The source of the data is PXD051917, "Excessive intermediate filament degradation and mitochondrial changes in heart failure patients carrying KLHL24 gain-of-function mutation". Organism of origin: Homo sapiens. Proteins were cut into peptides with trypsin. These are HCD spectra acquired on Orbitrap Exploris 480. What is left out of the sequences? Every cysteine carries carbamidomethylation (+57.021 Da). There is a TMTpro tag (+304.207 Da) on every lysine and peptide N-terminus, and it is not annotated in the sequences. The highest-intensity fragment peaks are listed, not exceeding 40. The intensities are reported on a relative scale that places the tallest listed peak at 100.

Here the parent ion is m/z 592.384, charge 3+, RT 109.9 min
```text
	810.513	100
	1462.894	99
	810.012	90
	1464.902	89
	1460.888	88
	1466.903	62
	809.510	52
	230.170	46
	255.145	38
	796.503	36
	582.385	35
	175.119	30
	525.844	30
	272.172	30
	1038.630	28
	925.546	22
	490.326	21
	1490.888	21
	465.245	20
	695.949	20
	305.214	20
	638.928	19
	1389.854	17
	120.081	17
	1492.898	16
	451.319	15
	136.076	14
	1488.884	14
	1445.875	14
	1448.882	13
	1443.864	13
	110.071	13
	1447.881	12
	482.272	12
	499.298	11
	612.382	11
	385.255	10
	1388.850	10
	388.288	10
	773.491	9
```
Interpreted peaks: 175.119 y1 +R, 272.172 y2 +P, 385.255 y3 +L, 499.298 y4 +N, 612.382 y5 +L, 796.503 y7 +AL, 925.546 y8 +E, 1038.630 y9 +I, 490.326 b3^2 +KIE, 525.844 b4^2 +A, 582.385 b5^2 +L, 638.928 b6^2 +L, 695.949 b7^2 +N, 255.145 y2-NH3, 482.272 y4-NH3, 305.214 tag ion
Proposed sequence: KIEALLNLPR
Confidence: firm, 99%
Chemical formula: C69[13C]14H145N17[15N]4O20
Intensity explained: 30%
Bonds covered: 9 of 9
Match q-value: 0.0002
Protein: Complex I assembly factor TIMMDC1, mitochondrial (TIMMDC1, Q9NPL8)
Measured neutral mass: 1774.130 Da
Order not fixed by the main ion series: none